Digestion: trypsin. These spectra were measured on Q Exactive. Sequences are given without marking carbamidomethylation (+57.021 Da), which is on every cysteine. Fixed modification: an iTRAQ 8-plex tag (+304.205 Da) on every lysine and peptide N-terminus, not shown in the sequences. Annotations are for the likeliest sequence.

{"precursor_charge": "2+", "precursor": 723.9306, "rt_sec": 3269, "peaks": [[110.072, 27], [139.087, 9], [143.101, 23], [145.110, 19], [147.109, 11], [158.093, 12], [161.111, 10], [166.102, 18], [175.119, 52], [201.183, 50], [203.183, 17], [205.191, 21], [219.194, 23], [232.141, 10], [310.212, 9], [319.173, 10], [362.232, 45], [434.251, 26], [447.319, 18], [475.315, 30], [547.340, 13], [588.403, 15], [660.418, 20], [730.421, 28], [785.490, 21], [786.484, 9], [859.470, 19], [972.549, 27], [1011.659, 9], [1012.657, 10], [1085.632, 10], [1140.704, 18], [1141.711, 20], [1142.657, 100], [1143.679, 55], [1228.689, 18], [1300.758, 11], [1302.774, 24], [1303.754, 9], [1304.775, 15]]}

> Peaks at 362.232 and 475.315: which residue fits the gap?
The gap comes to 113.083. The residue that fits is leucine or isoleucine (L/I), residue mass 113.084.

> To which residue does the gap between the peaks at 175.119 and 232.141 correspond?
Spacing 57.022 -> glycine (G), residue mass 57.021.

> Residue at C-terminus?
Arginine, symbol R.

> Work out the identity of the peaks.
{"y1": 175.119, "y2": 232.141, "y7": 730.421, "y8": 859.470, "y9": 972.549, "y10": 1085.632, "b1": 362.232, "b2": 475.315, "b3": 588.403, "y1-NH3": 158.093, "a2": 447.319}

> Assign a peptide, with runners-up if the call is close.
GLIESALNLGR - 99%

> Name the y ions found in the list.
y1, y2, y7, y8, y9 and y10.